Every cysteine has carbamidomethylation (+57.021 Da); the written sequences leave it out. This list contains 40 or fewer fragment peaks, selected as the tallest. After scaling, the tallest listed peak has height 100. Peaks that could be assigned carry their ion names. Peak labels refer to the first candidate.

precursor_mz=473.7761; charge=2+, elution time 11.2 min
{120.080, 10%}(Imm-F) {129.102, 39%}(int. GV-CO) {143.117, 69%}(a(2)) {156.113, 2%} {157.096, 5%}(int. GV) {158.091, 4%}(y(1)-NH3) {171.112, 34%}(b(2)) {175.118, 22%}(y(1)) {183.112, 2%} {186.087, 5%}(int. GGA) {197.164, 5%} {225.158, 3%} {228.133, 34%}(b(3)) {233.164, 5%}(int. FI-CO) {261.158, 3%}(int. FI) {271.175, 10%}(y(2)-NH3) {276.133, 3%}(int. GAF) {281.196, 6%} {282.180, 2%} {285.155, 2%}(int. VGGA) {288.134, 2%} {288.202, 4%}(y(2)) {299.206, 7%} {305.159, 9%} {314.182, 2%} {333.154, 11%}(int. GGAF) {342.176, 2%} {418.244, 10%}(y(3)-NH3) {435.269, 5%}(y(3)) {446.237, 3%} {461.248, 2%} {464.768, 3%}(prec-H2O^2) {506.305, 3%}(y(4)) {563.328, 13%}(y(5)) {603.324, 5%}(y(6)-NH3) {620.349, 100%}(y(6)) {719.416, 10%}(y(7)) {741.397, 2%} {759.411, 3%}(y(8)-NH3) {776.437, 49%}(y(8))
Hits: {"GLGVGGAFIR": "99%"}
Modifications: none | Precursor error: -2.1 ppm | Matched intensity: 91% | Backbone bonds with an ion: 8 of 9 | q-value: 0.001 | Neutral mass: 945.538 Da

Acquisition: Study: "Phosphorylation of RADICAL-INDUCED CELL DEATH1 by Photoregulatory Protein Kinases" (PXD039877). The material is from Arabidopsis thaliana. The study asks which kinases phosphorylate the plant transcriptional co-regulator RCD1 and where. Recombinant GST-RCD1 was phosphorylated in vitro by each of four photoregulatory protein kinases (PPK1-4) or left without kinase, and phosphopeptides were mapped by LC-MS/MS; an in vivo immunoprecipitate of RCD1 from Arabidopsis was also analysed. Sample conditions: material: recombinant GST-RCD1 protein; treatment: in vitro kinase assay with GST-PPK1; extract: TiO2 phosphopeptide enrichment. The digesting enzyme was trypsin. Recorded with HCD fragmentation (instrument: Q Exactive HF).